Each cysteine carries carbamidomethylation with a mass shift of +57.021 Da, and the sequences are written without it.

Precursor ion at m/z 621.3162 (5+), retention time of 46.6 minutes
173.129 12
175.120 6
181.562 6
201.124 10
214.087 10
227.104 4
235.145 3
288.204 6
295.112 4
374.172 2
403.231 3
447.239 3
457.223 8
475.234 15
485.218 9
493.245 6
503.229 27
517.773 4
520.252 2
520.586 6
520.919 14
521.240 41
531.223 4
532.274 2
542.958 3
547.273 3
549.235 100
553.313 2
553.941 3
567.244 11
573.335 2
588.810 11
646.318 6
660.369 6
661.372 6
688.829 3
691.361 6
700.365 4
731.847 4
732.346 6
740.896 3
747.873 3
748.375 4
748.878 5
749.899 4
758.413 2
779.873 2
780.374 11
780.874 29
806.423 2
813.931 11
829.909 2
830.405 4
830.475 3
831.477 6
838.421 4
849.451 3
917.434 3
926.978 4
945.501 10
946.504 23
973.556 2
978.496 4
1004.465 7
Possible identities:
1. K[Acetyl]IFHQHGIHSATVQPEFVSGDVNEDIR, 90%
Chemical formula: C137H208N40O43; Calculated monoisotopic mass: 3101.5319 Da; Precursor error: +4.1 ppm; Matched intensity: 13%; Taxon: Saccharomyces cerevisiae; Precursor neutral mass: 3101.545 Da
Peaks accounted for:
mz,ion
813.931,b14^2
1004.465,y9
691.361,b12-18^2
288.204,y2
175.120,y1
646.318,y5
700.365,b12^2
749.899,b13^2
926.978,b16^2
542.958,b14^3
403.231,y3
740.896,b13-18^2
917.434,y8
532.274,y4

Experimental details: Species: Saccharomyces cerevisiae. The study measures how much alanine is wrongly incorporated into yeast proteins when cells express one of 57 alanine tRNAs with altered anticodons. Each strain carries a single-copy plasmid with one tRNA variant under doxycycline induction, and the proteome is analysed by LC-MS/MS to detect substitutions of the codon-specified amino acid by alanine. Sample conditions: material: cells; medium: medium lacking leucine and uracil. The proteins were cleaved with trypsin. Fragmentation by HCD; spectra measured on Orbitrap Eclipse.